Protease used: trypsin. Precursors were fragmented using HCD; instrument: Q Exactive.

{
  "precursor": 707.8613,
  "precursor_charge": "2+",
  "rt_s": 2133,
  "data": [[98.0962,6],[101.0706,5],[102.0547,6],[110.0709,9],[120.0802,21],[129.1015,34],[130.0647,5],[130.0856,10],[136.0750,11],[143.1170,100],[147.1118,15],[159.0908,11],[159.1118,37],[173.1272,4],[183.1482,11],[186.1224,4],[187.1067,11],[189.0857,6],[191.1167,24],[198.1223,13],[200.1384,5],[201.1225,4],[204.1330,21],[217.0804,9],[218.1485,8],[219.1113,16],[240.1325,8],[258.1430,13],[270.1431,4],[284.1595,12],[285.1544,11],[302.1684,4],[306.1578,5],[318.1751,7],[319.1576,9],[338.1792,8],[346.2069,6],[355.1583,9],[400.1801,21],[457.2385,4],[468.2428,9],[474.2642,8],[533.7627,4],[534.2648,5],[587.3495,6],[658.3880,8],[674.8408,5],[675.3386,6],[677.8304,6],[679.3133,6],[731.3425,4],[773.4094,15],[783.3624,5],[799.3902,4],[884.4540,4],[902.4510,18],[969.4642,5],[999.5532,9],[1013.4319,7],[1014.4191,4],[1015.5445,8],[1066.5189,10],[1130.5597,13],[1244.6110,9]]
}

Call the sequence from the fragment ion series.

Charge 2+ and m/z 707.8613 put the neutral mass of the precursor at 1413.708 Da.

y series | from C-terminus | start H2O + H+ (19.018):
y1 147.1118: +128.0940 = K
y2 218.1485: +71.0367 = A
y3 346.2069: +128.0584 = Q
y4 474.2642: +128.0573 = Q
y5 587.3495: +113.0853 = L/I
y6 658.3880: +71.0385 = A
y7 773.4094: +115.0214 = D
y8 902.4510: +129.0416 = E
y9 1015.5445: +113.0935 = L/I
y10 1130.5597: +115.0152 = D
y11 1244.6110: +114.0513 = N
MH+ minus the last y ion: 170.10 = L/I with the terminal +57.02

b ladder as read from the N-terminus, with a proton (1.007) as the base:
b2 285.1544: +284.1471 = perhaps F + H, or Q + R (order unknown)
b3 400.1801: +115.0257 = D

matched_peptide = (cam)-LNDLEDALQQAK; calculated_mass = 1413.710 Da. Note that the steps do not separate L from I.

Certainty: 85%
Ion assignments:
ion	m/z
immonium Q	101.07
immonium E	102.05
y1-H2O	129.10
y1-NH3	130.09
a1	143.12
y1	147.11
y2-H2O	200.14
y2-NH3	201.12
y2	218.15
b2	285.15
y3	346.21
b3	400.18
y4-NH3	457.24
y4	474.26
y5	587.35
y6	658.39
y7	773.41
y8	902.45
y9	1015.54
y10	1130.56
y11	1244.61